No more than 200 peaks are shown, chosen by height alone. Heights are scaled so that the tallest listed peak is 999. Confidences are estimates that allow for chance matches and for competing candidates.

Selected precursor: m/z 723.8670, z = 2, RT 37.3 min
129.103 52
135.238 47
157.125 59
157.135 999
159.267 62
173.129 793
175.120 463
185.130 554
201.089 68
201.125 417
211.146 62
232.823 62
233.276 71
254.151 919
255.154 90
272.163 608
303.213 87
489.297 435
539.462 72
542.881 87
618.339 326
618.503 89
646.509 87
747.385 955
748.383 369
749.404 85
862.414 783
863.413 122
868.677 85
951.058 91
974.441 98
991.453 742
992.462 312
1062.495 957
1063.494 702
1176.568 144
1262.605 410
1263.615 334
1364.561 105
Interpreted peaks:
ion	m/z
y1	175.120
y2	303.213
y3	489.297
y4	618.339
y5	747.385
y6	862.414
y7	991.453
y8	1062.495
y10	1262.605
b2	185.130
b3	272.163
b3-18	254.151
a2	157.135
internal-IS-28	173.129
internal-AE	201.089
internal-IS	201.125
b3-18 M+1	255.154
y5 M+1	748.383
y6 M+1	863.413
y7 M+1	992.462
y8 M+1	1063.494
y10 M+1	1263.615
Match: AISLAEDEEWKR (uncertain, 50%); alternatively AISIAEDEEWKR (uncertain, 50%)
I/L variants: identical fragment masses.
Observed mass: 1445.719 Da

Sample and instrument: The origin of the sample is Homo sapiens. Fragmentation was done with HCD.